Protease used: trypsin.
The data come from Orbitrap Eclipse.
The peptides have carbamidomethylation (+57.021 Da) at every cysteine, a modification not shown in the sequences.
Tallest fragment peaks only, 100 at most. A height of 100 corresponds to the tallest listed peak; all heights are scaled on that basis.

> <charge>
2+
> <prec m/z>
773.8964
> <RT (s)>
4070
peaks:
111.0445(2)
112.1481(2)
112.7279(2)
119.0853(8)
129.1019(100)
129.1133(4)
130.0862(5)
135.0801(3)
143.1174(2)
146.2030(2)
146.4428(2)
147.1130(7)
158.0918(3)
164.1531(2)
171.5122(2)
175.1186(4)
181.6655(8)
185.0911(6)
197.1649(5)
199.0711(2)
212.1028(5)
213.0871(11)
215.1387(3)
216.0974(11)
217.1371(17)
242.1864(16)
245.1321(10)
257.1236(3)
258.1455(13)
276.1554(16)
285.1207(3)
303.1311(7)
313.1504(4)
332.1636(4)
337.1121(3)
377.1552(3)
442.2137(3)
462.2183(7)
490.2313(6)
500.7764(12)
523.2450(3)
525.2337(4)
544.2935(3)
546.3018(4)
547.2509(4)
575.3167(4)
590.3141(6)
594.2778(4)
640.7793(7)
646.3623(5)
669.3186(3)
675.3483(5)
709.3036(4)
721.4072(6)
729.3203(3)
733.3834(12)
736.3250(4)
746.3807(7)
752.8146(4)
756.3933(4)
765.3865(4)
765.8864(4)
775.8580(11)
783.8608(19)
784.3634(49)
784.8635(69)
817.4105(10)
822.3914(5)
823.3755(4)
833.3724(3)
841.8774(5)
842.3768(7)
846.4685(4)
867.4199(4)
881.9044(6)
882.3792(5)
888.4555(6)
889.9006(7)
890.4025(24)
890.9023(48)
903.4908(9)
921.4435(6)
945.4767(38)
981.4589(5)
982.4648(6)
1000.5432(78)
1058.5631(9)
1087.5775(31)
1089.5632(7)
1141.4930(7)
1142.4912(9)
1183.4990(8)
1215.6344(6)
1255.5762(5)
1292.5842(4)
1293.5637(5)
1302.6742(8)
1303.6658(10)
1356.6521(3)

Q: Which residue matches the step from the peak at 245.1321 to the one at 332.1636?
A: Observed difference: 87.0315. Matching residue: serine (S). Residue mass: 87.0320.

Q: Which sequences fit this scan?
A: MLSQSPGLSSAELAR, firm, 99%

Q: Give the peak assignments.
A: 1000.5432 -> y10, 1087.5775 -> y11, 217.1371 -> a2, 258.1455 -> internal GLS, 500.7764 -> y10 2+, 733.3834 -> y7, 245.1321 -> b2, 903.4908 -> y9, 1302.6742 -> y13, 303.1311 -> internal SQS, 1215.6344 -> y12, 332.1636 -> b3, 765.8864 -> precursor-NH3 2+ 13C, 547.2509 -> b5, 765.3865 -> precursor-NH3 2+, 313.1504 -> internal QSP, 129.1133 -> Imm-R, 175.1186 -> y1, 846.4685 -> y8, 158.0918 -> y1-NH3, 442.2137 -> b4-H2O, 544.2935 -> y11 2+, 285.1207 -> internal SQS-H2O

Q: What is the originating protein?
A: HTH-type transcriptional repressor Rv2887 (Rv2887, P9WME9), residues 43 to 57.

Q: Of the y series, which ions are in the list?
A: y1, y7, y8, y9, y10, y11, y12 and y13.

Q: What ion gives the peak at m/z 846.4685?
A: That peak, m/z 846.4685, is y8: the last 8 residues (LSSAELAR), charge 1+.

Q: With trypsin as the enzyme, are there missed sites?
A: Missed cleavages: none.